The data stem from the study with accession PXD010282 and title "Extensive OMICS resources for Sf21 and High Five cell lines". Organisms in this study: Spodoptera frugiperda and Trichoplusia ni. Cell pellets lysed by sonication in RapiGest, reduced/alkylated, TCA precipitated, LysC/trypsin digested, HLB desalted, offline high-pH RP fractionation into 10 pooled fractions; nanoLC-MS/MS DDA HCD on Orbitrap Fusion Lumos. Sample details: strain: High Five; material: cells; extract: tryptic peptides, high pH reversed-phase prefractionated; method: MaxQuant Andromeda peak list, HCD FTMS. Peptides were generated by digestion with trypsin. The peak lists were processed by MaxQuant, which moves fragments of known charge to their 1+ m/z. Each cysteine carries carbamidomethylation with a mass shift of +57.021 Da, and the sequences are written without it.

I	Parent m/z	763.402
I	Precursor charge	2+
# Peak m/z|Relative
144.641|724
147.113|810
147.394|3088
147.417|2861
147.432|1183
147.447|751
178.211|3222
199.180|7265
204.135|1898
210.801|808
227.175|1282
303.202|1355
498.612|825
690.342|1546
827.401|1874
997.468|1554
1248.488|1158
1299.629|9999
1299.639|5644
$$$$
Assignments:
- y1, 147.113
- y2, 204.135
- y3, 303.202
- y7, 690.342
- y8, 827.401
- y14, 1299.629
- b2, 227.175
- a2, 199.180
Suggested sequence: LISGSAGLHSANDVGK, highly likely, 90%
PTMs: none; Formula: C64H108N20O23; Intensity explained: 54%; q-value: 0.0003; Protein: 3-dehydrosphinganine reductase (LOC113498341, A0A7E5W0S2); Position in protein: 240-255; Taxon: Trichoplusia ni; Precursor neutral mass: 1524.789 Da